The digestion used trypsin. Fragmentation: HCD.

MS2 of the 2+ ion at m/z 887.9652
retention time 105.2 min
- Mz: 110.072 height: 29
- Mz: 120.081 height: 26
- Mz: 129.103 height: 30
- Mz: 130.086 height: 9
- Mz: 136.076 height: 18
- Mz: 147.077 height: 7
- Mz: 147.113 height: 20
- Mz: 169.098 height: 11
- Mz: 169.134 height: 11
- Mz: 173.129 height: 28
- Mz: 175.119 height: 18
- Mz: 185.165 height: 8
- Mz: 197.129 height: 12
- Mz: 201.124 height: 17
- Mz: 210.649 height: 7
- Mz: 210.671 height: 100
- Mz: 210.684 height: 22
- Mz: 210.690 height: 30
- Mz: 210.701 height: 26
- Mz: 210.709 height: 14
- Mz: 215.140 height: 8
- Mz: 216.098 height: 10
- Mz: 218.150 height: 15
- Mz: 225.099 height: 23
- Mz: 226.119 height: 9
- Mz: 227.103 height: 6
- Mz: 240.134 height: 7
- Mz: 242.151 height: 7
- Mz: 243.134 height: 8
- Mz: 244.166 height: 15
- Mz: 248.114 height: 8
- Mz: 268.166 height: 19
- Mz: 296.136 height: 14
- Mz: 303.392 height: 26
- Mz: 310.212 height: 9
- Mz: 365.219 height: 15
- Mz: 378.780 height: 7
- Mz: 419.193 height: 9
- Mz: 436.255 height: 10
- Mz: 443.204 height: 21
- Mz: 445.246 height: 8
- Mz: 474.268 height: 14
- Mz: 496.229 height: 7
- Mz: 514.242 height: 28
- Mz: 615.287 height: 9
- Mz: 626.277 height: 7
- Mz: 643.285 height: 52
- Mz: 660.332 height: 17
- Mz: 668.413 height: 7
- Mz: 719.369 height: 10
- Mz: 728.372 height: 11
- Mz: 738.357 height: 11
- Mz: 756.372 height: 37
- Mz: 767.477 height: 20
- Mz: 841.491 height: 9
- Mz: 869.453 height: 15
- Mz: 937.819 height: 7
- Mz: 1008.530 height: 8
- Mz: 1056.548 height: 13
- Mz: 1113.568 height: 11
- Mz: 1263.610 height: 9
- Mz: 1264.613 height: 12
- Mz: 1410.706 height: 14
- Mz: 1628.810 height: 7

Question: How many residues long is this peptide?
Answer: Residues: 16.

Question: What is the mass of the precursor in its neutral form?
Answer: Applying (m/z − 1.00728) × 2 yields 1773.916 Da.

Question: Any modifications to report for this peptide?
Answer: The answer is yes: carbamidomethylation on C8.

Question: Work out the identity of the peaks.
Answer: 147.113 [y1] | 218.150 [y2] | 365.219 [y3] | 436.255 [y4] | 719.369 [y7] | 660.332 [y12++] | 668.413 [b6] | 767.477 [b7] | 1056.548 [b9] | 1113.568 [b10] | 1410.706 [b13] | 1628.810 [b15] | 129.103 [y1-H2O] | 130.086 [y1-NH3] | 201.124 [y2-NH3] | 419.193 [int EAFA] | 120.081 [F immonium]

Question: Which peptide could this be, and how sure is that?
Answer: GLREVLVC[+57.0215]EGPEAFAK
Certainty: 99%
Lower-ranked matches: n/a